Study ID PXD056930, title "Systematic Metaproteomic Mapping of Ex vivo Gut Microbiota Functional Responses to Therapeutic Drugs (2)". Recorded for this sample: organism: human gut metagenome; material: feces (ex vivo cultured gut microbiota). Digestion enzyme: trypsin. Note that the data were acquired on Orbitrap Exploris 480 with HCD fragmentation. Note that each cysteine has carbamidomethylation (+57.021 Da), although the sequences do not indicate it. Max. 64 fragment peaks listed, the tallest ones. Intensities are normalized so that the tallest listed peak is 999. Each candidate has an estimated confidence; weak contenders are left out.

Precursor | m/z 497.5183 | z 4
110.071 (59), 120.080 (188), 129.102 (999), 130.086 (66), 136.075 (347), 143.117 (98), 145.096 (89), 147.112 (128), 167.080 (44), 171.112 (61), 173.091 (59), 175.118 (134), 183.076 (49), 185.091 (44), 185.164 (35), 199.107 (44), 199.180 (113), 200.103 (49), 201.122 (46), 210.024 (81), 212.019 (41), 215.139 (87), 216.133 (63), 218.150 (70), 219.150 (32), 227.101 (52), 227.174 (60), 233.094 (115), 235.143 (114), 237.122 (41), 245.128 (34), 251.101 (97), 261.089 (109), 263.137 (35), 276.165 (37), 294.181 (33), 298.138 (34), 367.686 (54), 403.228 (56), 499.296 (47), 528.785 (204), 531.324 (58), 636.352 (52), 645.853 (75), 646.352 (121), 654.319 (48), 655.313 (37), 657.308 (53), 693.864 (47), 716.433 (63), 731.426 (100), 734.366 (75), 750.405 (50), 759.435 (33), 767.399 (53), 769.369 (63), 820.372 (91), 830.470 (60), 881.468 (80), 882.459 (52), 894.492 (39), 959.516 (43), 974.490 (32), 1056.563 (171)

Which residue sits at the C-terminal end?
Arginine [R].

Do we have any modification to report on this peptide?
Modifications to report: none.

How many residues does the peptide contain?
The peptide has 17 residues.

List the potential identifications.
VKMEIDSKPEALDKLDR (near certain, 99%)

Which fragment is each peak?
  175.12 y1
  403.23 y3
  528.79 y9 2+
  531.32 y4
  636.35 y11 2+
  646.35 y5
  693.86 y12 2+
  750.41 y13 2+
  759.44 y6
  830.47 y7
  959.52 y8
  1056.56 y9

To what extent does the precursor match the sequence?
The m/z calculates to 497.5187, so the error is -0.7 ppm.